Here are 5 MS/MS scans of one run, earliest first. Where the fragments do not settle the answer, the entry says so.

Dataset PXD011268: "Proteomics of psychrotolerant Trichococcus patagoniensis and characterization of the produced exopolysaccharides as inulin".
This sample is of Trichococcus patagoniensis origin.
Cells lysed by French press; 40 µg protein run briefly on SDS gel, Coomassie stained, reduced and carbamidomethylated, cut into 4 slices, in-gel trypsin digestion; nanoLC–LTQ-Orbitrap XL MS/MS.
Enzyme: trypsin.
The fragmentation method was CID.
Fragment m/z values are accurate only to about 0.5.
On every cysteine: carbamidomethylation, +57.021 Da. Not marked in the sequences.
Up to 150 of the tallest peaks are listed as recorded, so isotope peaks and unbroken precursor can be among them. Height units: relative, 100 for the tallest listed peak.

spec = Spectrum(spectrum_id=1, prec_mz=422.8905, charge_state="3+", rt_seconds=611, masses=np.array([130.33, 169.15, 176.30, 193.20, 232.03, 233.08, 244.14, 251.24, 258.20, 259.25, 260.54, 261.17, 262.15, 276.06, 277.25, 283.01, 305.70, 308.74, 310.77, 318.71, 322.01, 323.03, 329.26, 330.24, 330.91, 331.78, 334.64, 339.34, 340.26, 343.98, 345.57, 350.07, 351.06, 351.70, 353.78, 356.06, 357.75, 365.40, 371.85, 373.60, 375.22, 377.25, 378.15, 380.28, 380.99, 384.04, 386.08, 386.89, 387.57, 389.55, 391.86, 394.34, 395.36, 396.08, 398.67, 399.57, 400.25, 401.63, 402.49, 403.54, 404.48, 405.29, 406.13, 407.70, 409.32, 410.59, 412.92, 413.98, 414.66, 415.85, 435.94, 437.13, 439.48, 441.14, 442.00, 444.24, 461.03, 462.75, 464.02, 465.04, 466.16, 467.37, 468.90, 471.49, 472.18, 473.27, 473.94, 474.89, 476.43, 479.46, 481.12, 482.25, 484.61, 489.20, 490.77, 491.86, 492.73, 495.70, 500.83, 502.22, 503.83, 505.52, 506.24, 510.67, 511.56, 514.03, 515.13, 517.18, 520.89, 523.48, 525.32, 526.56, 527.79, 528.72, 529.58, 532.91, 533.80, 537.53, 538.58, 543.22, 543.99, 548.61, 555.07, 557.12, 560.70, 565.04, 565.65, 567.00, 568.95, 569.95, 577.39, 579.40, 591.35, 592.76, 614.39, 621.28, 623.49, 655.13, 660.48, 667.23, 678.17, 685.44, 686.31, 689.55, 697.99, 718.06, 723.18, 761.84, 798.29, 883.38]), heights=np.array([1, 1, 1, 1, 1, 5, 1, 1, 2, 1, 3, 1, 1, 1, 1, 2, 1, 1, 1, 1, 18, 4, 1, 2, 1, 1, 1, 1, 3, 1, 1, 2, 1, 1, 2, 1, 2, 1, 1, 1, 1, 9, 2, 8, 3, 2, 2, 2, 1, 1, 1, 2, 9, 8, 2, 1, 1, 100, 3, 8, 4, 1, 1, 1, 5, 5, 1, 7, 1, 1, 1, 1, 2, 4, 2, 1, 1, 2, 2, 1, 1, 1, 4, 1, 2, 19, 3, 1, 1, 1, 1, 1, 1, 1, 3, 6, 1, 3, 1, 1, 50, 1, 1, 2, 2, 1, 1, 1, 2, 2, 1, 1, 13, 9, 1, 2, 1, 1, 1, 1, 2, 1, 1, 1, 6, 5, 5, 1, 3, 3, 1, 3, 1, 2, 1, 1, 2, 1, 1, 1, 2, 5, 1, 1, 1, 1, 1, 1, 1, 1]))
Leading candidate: M(ox)IAEKIKDM(ox)R
Chance of being right: 0.50
Lower-ranked matches: nothing close
Precursor neutral mass: 1265.650 Da
Fragment ions: 322.01 y2 +M(ox)R, 565.04 y4 +KD, 403.54 y6^2+ +KI, 503.83 y8^2+ +AE, 473.27 b8^2+, 233.08 a2

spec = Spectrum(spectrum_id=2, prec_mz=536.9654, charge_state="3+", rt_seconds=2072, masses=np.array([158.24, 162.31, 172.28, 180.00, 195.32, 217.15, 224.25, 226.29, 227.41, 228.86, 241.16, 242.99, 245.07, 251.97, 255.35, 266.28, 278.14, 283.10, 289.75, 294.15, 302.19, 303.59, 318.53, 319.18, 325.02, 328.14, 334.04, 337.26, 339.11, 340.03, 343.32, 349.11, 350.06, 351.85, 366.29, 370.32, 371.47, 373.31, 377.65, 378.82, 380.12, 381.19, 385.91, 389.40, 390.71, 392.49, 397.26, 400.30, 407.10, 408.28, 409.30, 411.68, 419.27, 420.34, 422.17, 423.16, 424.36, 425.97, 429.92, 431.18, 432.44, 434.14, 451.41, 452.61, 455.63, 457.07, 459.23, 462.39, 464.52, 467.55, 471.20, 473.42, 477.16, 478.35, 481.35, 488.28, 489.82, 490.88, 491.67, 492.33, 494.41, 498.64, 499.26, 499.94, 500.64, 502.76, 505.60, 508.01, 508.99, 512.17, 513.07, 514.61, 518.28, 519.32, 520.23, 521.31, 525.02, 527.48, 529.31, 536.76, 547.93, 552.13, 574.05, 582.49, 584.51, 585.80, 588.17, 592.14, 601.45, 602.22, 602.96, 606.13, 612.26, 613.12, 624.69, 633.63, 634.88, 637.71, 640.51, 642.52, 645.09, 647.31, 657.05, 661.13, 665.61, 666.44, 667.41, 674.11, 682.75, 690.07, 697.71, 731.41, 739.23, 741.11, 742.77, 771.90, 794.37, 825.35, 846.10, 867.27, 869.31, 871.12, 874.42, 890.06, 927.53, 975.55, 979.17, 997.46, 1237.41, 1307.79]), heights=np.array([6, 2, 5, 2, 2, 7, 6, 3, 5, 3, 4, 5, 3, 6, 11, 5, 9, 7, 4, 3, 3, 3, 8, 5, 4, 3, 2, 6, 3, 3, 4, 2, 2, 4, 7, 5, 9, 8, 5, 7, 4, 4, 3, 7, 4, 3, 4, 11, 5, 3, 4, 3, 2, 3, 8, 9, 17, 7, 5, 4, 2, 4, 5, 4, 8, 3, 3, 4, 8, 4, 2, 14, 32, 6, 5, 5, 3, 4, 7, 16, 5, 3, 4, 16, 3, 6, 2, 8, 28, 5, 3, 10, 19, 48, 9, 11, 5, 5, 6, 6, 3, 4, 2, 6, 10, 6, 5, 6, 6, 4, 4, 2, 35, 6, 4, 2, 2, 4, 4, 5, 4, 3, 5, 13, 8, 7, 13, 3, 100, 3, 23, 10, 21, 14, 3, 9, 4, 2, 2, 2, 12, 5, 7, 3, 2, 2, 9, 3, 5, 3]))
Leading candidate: MLYTLNKELSQIR
Chance of being right: 0.40
Lower-ranked matches: nothing close
Precursor neutral mass: 1607.874 Da
Fragment ions: 373.31 y6^2+, 682.75 y11^2+, 739.23 y12^2+ +L, 245.07 b2 +ML, 255.35 b4^2+ +YT, 661.13 b11^2+

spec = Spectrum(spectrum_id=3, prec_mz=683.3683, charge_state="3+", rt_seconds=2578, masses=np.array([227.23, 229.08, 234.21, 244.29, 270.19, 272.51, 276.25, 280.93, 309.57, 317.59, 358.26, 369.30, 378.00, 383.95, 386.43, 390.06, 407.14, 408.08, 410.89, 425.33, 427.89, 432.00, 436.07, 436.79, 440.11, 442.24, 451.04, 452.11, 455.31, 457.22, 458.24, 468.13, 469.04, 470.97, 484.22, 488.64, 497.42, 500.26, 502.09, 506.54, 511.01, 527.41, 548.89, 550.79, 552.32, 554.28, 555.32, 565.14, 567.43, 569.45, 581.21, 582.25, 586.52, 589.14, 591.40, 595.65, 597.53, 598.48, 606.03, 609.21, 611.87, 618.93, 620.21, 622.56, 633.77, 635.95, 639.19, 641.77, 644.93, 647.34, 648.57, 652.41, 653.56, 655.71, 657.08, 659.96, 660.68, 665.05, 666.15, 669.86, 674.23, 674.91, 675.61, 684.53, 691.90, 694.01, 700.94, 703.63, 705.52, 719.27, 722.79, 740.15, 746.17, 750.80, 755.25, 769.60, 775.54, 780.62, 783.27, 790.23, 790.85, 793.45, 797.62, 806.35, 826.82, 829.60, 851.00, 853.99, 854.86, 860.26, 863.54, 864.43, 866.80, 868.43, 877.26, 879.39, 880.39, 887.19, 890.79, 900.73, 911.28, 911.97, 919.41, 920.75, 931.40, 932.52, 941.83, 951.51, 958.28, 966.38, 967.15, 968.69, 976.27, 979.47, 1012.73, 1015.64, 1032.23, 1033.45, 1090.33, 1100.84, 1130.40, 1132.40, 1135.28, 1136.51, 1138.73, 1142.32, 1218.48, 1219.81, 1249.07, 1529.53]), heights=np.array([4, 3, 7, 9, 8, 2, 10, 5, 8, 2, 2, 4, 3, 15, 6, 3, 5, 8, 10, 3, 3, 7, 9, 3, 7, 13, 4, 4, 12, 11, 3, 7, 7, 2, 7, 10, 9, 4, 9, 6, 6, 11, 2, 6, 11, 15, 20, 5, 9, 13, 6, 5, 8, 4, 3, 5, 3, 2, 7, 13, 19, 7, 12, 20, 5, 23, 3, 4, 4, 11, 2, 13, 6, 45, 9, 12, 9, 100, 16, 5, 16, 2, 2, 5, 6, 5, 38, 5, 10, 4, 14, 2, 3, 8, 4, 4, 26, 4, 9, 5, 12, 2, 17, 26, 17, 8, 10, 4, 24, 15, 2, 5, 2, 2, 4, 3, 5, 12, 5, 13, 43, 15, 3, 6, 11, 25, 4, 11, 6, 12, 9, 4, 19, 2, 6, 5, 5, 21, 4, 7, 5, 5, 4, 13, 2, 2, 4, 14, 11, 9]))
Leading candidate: none found
Precursor neutral mass: 2047.083 Da

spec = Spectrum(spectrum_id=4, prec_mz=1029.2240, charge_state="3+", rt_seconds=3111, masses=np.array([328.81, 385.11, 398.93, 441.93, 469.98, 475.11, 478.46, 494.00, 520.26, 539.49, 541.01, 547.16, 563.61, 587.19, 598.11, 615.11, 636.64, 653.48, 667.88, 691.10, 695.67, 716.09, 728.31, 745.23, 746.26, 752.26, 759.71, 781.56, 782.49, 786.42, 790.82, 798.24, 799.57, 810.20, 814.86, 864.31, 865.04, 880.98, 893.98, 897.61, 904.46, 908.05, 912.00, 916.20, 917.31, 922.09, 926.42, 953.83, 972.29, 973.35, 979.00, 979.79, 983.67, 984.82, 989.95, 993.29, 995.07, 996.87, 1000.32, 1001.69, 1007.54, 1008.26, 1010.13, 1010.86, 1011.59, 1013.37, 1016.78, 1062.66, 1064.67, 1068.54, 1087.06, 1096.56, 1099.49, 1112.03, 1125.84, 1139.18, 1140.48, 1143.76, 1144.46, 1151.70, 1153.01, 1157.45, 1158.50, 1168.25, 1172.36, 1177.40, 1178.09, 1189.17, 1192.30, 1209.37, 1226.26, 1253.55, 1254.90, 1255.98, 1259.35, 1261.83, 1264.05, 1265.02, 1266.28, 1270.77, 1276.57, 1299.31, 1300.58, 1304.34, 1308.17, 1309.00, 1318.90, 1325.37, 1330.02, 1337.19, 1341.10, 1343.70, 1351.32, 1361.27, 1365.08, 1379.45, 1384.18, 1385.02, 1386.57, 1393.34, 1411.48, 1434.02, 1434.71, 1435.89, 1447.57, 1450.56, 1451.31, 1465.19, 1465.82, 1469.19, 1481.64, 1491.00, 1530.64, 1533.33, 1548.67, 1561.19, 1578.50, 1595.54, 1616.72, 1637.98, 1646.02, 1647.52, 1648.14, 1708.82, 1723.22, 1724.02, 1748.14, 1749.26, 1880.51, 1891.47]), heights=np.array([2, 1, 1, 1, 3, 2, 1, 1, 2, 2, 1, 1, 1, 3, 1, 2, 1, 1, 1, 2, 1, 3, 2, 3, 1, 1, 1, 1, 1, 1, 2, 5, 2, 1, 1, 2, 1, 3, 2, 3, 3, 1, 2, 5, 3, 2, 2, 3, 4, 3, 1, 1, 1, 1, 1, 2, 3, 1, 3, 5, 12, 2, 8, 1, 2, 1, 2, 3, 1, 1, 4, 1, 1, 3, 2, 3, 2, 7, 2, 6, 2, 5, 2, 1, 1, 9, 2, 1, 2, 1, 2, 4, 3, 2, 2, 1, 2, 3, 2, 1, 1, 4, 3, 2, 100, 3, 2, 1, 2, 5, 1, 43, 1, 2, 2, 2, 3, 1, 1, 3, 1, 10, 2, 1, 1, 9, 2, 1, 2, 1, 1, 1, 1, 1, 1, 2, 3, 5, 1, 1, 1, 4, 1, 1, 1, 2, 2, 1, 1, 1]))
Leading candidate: no reliable match
Precursor neutral mass: 3084.650 Da

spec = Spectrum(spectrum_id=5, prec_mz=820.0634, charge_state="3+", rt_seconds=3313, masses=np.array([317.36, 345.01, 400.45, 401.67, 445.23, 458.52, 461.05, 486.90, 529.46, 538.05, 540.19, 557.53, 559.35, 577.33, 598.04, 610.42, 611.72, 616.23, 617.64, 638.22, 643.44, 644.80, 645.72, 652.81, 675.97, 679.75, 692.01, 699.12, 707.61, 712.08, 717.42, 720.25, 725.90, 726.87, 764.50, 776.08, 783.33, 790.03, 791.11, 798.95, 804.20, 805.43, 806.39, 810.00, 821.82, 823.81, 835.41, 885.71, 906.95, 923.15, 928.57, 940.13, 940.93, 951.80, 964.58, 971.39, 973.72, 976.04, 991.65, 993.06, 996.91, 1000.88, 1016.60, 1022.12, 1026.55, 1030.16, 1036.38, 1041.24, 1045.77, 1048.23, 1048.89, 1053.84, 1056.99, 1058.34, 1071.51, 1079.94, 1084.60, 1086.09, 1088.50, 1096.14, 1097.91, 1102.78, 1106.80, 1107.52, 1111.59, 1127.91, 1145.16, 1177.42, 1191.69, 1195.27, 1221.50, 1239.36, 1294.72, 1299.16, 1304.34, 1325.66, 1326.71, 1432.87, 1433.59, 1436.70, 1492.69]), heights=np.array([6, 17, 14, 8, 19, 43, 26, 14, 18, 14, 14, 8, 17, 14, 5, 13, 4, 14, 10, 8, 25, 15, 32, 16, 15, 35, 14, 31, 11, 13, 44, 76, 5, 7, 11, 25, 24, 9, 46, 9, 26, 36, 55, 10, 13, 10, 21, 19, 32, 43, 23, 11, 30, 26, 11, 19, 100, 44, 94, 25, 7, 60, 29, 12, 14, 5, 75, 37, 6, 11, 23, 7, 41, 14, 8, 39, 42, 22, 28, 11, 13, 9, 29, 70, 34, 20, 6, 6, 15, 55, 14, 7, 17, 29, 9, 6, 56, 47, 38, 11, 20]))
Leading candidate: ELSHEMETSFLEYAM(ox)SVIVAR
Chance of being right: 0.95
Lower-ranked matches: nothing close
Modified residues: oxidation on M15
Mass error: +5.2 ppm
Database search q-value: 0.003
From protein: DNA gyrase subunit A (gyrA, A0A2T5IIJ2)
Location: 17-37
Precursor neutral mass: 2457.168 Da
Fragment ions: 345.01 y3 +VAR, 458.52 y4 +I, 557.53 y5 +V, 996.91 y17^2+, 652.81 b11^2+, 1433.59 b12 +E, 717.42 b12^2+, 798.95 b13^2+ +Y, 951.80 b16^2+ +AM(ox)S, 1000.88 b17^2+ +V, 790.03 b13-18^2+